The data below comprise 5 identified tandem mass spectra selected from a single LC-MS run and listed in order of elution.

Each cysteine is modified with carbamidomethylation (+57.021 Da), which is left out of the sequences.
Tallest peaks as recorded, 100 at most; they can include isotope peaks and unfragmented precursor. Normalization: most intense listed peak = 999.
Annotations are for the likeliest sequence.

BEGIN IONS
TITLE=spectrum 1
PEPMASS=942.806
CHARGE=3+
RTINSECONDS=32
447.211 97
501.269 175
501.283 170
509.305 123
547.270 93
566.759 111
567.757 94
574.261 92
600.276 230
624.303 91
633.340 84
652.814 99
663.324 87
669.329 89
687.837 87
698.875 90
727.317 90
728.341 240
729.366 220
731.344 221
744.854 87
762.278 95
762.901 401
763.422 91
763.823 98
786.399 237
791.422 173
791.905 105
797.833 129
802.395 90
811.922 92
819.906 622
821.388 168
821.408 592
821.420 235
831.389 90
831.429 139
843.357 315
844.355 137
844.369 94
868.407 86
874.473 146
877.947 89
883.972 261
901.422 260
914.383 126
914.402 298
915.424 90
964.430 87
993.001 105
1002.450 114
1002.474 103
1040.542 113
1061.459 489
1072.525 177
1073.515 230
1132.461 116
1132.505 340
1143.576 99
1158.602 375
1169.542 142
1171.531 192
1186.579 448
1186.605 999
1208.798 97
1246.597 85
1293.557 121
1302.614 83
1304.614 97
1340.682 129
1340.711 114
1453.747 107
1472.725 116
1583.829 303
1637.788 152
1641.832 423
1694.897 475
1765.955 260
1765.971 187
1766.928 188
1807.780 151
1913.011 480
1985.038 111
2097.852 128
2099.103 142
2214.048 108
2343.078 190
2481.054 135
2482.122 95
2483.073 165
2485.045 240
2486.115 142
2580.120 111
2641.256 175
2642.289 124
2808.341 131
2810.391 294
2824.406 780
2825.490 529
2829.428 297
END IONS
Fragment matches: 600.276 [y4]; 728.341 [y5 +Q]; 843.357 [y6 +D]; 914.402 [y7 +A]; 1061.459 [y8 +F]; 1132.505 [y9 +A]; 566.759 [y9 2+]; 1302.614 [y11 +GI]; 831.429 [b8]; 1073.515 [b11 +GGQ]; 1186.605 [b12 +I]; 698.875 [b14 2+ +PL]; 1453.747 [b15 +G]; 762.901 [b16 2+ +A]; 791.422 [b17 2+ +G]; 1694.897 [b18 +I]; 1765.955 [b19 +A]; 1913.011 [b20 +F]; 2099.103 [b22 +AD]; 874.473 [b19-H2O 2+]; 1158.602 [a12]; 844.355 [y6 isotope]
Potential peptides: {"FYGGHGIVGGQIPLGAGIAFADQYFDR": 0.99}
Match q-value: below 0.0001
Taxon: Chryseobacterium nematophagum
Measured neutral mass: 2825.396 Da

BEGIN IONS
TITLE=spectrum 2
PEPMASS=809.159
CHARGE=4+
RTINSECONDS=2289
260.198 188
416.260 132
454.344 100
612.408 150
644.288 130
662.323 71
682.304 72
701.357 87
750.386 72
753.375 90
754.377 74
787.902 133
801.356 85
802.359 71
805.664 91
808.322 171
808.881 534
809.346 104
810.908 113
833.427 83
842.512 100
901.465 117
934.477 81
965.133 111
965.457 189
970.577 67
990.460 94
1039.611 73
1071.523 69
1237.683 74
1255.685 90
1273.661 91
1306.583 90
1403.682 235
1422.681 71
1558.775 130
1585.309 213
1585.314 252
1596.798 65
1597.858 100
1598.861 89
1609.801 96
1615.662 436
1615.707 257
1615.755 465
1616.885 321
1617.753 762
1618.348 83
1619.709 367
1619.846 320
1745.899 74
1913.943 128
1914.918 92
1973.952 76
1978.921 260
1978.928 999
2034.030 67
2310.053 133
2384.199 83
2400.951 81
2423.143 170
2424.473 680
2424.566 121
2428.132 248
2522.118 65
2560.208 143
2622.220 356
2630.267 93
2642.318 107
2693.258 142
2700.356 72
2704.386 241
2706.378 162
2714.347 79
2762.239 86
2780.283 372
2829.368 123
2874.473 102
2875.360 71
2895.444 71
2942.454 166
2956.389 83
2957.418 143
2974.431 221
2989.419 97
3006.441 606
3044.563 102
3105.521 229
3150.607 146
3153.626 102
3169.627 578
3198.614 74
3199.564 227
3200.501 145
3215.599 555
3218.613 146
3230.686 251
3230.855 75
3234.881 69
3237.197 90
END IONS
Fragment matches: 260.198 [y2 +IK]; 833.427 [y7]; 934.477 [y8 +T]; 1071.523 [y9 +H]; 1978.928 [y17]; 2310.053 [y20 +DDT]; 2622.220 [y23 +PSK]; 2693.258 [y24 +A]; 2780.283 [y25 +S]; 965.133 [y26 3+ +L]; 3006.441 [y27 +I]; 3105.521 [y28 +V]; 454.344 [b4]; 612.408 [b6 +SA]; 1039.611 [b10]; 1255.685 [b12 +DT]; 750.386 [b14 2+ +PM(ox)]; 1745.899 [b16 +FV]; 2974.431 [b27]; 662.323 [y12-H2O 2+]; 2762.239 [y25-H2O]; 2829.368 [y26-CH4SO]; 2875.360 [y26-H2O]; 2942.454 [y27-CH4SO]; 2989.419 [y27-NH3]; 1237.683 [b12-H2O]; 2384.199 [b22-NH3]; 2956.389 [b27-H2O]; 644.288 [PSKDDT internal]
Potential peptides: {"KVILSAPSKDDTPM(ox)FVM(ox)GVNHTELTDDIK": 0.99}
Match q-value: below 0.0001
Taxon: Chryseobacterium nematophagum
Measured neutral mass: 3232.607 Da

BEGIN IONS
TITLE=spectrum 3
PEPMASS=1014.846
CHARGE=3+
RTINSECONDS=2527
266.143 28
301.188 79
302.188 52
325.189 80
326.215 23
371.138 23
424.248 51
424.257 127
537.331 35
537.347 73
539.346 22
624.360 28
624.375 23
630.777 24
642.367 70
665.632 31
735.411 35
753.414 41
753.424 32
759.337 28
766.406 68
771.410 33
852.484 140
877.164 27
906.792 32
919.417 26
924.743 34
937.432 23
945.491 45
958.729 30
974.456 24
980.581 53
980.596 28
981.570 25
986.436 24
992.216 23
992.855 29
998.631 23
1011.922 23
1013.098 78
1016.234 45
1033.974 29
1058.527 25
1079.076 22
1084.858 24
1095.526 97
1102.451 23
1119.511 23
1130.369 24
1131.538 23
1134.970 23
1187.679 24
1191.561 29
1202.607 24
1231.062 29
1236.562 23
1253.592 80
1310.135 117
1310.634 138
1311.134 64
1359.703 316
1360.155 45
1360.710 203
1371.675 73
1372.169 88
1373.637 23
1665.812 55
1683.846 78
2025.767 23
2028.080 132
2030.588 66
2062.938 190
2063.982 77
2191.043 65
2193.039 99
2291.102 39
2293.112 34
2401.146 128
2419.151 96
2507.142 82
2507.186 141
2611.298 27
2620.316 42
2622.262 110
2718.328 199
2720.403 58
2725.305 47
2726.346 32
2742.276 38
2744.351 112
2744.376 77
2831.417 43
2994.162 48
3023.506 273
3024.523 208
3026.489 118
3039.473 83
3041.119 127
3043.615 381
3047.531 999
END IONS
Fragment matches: 301.188 [y3 +PGK]; 642.367 [y6 +PIM]; 771.410 [y7 +E]; 1359.703 [y12]; 766.406 [y14 2+ +TA]; 2062.938 [y19]; 2191.043 [y20 +K]; 2419.151 [y22 +EV]; 1253.592 [y23 2+ +S]; 1310.135 [y24 2+ +I]; 2718.328 [y25 +V]; 2831.417 [y26 +L]; 325.189 [b3 +NPL]; 424.257 [b4 +V]; 537.347 [b5 +I]; 624.375 [b6 +S]; 753.414 [b7 +E]; 852.484 [b8 +V]; 980.581 [b9 +K]; 1683.846 [b16]; 2401.146 [b22]; 2611.298 [b24 +PI]; 1371.675 [b25 2+ +M]; 974.456 [y18-H2O 2+]; 735.411 [b7-H2O]; 1665.812 [b16-H2O]; 2725.305 [b25-NH3]; 1310.634 [y24 2+ isotope]; 1311.134 [y24 2+ 2nd isotope]; 1360.710 [y12 isotope]; 1372.169 [b25 2+ isotope]
Potential peptides: {"NPLVISEVKPGCGCTAPDFTKEPIMPGK": 0.99}
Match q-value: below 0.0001
Measured neutral mass: 3041.516 Da

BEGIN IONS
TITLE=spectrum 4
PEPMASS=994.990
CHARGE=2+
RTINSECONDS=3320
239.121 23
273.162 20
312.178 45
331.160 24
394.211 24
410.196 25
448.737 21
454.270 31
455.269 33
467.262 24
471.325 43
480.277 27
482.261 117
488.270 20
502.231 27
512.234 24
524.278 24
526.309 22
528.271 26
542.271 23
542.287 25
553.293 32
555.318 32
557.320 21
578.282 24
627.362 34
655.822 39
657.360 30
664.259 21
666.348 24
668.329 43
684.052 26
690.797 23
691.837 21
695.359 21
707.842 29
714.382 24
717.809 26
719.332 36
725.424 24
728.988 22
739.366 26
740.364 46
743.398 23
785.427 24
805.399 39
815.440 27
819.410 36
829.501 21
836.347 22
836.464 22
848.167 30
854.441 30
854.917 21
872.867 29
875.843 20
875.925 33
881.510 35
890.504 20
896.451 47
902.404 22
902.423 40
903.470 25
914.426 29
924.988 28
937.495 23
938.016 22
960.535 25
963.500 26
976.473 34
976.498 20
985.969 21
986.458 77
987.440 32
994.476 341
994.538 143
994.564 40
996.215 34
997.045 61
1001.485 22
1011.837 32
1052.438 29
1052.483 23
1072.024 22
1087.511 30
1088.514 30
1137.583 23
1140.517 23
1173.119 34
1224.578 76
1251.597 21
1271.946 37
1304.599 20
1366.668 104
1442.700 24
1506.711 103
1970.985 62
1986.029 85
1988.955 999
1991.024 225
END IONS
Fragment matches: 312.178 [y2 +HR]; 1087.511 [y10]; 482.261 [b5]; 553.293 [b6 +A]; 668.329 [b7 +D]; 739.366 [b8 +A]; 902.423 [b9 +Y]; 1001.485 [b10 +V]; 1304.599 [y12-NH3]; 985.969 [precursor-H2O 2+]; 986.458 [precursor-NH3 2+]; 1988.955 [precursor]; 1088.514 [y10 isotope]
Potential peptides: {"(pyro)-QLSGLADAYVNDAFGTAHR": 0.90}
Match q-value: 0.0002
Taxon: Chryseobacterium nematophagum
Measured neutral mass: 1987.965 Da

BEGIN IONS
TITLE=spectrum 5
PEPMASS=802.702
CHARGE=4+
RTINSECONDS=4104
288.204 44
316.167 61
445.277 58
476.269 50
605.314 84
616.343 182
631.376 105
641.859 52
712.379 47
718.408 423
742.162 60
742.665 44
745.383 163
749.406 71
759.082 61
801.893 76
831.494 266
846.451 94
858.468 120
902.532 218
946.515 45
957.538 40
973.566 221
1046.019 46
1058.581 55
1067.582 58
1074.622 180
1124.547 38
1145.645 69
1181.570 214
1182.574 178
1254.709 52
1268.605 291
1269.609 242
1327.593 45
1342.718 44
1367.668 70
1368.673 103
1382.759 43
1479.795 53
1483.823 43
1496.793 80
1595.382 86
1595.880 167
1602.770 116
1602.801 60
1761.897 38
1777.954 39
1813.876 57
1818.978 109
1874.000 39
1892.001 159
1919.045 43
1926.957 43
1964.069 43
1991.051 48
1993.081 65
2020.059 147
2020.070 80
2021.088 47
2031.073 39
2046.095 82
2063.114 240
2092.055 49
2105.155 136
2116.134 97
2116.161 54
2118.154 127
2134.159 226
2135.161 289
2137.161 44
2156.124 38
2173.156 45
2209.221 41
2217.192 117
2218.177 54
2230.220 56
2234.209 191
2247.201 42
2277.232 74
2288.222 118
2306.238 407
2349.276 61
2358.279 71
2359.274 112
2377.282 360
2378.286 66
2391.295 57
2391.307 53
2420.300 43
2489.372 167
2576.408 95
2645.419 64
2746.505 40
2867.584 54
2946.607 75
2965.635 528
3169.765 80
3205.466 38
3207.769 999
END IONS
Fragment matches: 445.277 [y4]; 631.376 [y6 +SV]; 718.408 [y7 +S]; 831.494 [y8 +I]; 902.532 [y9 +A]; 973.566 [y10 +A]; 1074.622 [y11 +T]; 2063.114 [y20]; 2391.295 [y24]; 2965.635 [y29]; 742.162 [y29 4+]; 1145.645 [b11]; 641.859 [b12 2+ +H]; 1496.793 [b14 +VD]; 1818.978 [b17 +HGK]; 2134.159 [b20 +TTL]; 1067.582 [b20 2+]; 2306.238 [b22 +TA]; 2377.282 [b23 +A]; 2046.095 [y20-NH3]; 957.538 [b9-H2O]; 1479.795 [b14-NH3]; 2116.134 [b20-H2O]; 1058.581 [b20-H2O 2+]; 2217.192 [b21-H2O]; 2288.222 [b22-H2O]; 2359.274 [b23-H2O]; 2746.505 [b27-NH3]; 2349.276 [a23]; 3207.769 [precursor]; 2135.161 [b20 isotope]; 2218.177 [b21-H2O isotope]; 2378.286 [b23 isotope]
Potential peptides: {"NKPHLNIGTIGHVDHGKTTLTAAISSVLANK": 0.90}
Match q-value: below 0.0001
Taxon: Chryseobacterium nematophagum
Measured neutral mass: 3206.779 Da
Another precursor seems to contribute: EAIYLEEGHMATISLEGGVDIR [z=3] - 288.204 [y2]; 616.343 [y6]; 745.383 [y7]; 858.468 [y8]; 1813.876 [y17]; 1926.957 [y18]

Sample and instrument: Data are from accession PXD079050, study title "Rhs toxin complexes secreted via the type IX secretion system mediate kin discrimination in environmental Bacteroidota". The sample derives from Chryseobacterium nematophagum. Experimental condition: material: culture supernatant (secreted proteins); time: overnight culture; extract: TCA precipitation. Enzyme: trypsin. Data were collected on timsTOF HT.